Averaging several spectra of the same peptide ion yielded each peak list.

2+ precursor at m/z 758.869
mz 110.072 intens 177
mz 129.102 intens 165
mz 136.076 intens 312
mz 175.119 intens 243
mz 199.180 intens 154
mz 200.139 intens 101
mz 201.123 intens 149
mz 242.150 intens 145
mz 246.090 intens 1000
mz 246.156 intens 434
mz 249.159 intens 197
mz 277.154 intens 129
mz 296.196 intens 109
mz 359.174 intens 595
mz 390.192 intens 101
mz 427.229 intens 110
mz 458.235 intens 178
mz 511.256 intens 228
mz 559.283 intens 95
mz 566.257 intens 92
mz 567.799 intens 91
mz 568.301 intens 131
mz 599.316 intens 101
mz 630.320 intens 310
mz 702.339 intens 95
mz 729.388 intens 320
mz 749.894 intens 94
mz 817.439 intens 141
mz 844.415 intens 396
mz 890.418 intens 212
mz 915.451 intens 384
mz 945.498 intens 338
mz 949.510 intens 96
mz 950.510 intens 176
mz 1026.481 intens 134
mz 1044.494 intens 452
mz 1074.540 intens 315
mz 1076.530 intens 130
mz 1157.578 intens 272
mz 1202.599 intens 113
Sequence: MN(+0.98)IIEAN(+0.98)VATPDAR
Estimated probability: 99%
Modified residues: deamidation on N2 and deamidation on N7
Molecular formula: C63H105N17O24S
Explained intensity: 36%
Cleavages seen: 10 of 13
Source protein: 6,7-dimethyl-8-ribityllumazine synthase (ribE, P61714)
Position in protein: 1-14
Species: Escherichia coli
Annotated peaks: 175.119 y1; 246.156 y2; 458.235 y4; 559.283 y5; 630.320 y6; 729.388 y7; 844.415 y8; 915.451 y9; 1026.481 y10-H2O; 1044.494 y10; 1157.578 y11

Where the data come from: The sample was obtained from Escherichia coli. Fragmentation technique: HCD.